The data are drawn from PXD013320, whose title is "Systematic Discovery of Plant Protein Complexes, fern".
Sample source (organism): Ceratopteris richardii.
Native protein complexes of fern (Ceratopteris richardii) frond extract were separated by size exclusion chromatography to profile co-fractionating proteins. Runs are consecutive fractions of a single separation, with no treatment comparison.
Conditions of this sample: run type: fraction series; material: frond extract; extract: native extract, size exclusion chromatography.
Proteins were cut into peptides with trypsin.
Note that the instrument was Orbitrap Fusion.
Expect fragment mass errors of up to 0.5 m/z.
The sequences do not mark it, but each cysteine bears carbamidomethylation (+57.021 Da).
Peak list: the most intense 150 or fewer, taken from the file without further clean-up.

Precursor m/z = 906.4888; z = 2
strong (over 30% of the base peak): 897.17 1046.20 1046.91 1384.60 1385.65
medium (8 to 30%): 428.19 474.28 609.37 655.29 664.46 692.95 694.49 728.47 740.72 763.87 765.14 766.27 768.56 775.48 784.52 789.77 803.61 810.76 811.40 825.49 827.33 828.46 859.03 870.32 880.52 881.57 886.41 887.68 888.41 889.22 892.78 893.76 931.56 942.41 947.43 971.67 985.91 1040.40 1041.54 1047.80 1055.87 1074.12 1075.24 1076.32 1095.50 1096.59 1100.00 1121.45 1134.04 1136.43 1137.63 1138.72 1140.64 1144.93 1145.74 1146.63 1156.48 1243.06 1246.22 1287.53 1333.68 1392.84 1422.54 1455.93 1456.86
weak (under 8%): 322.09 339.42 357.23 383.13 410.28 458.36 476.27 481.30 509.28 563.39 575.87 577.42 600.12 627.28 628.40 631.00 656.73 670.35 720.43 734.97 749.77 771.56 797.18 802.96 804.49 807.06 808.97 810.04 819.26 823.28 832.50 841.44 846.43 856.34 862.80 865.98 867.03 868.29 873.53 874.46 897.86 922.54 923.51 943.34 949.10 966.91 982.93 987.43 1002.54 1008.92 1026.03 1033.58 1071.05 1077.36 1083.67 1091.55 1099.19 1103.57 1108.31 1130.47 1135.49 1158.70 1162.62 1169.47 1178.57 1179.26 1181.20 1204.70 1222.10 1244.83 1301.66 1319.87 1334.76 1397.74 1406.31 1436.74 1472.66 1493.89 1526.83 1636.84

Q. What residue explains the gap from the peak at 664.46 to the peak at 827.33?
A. The two peaks differ by 162.87; this matches tyrosine (Y), residue mass 163.06.

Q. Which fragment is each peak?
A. y_12 at 1384.60; y_12 isotope at 1385.65; p-H2O++ at 897.17; b_5 at 428.19; y_13 at 1455.93; y_13++ at 728.47; b_9 at 870.32; y_12++ at 692.95; y_10 at 1140.64; y_8 at 942.41; y_14++ at 763.87; y_7 at 827.33; y_6 at 664.46; y_13 isotope at 1456.86; y_11 at 1287.53; b_5-H2O at 410.28; y_8 isotope at 943.34; y_5 at 563.39; b_8 at 771.56; y_2 at 322.09; b_4 at 357.23; y_14 at 1526.83

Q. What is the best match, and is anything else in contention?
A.
* TIAAAPFVVDYTGALFR, confident, 99%

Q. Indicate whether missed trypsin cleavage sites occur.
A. No, none.

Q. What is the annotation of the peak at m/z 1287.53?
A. Assignment for m/z 1287.53: y_11, i.e. the last 11 residues (FVVDYTGALFR), charge 1+.

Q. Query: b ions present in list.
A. b4, b5, b8 and b9.

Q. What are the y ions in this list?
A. y2, y5, y6, y7, y8, y10, y11, y12, y13 and y14.